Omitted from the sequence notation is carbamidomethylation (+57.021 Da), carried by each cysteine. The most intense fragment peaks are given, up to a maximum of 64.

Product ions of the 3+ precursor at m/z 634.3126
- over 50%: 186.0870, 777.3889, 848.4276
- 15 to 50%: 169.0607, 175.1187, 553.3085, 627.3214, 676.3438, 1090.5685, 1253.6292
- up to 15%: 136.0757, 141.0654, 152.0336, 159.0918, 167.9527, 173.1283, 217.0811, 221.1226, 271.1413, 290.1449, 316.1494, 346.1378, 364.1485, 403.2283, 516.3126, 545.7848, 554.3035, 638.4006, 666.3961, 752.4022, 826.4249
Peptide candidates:
#1 GQFSEVYK(gg)ATCLLDR (prob. 99%)
Mods: a diglycine remnant of ubiquitin on K8
Molecular formula: C82H129N23O27S
Neutral mass: 1899.916 Da
Assignments: 175.1187 [y(1)] | 290.1449 [y(2)] | 403.2283 [y(3)] | 516.3126 [y(4)] | 676.3438 [y(5)] | 777.3889 [y(6)] | 848.4276 [y(7)] | 1090.5685 [y(8)] | 545.7848 [y(8)++] | 1253.6292 [y(9)] | 627.3214 [y(9)++] | 186.0870 [b(2)] | 169.0607 [b(2)-NH3] | 217.0811 [int. SE] | 316.1494 [int. SEV] | 346.1378 [int. FSE-H2O] | 364.1485 [int. FSE] | 136.0757 [imm(Y)]

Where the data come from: Source organism: Mus musculus. Sample details: material: macrophages; treatment: vehicle (PBS); extract: K-ε-GG ubiquitin remnant peptide enrichment. Proteolytic enzyme: trypsin. Fragmentation: HCD; instrument: Q Exactive.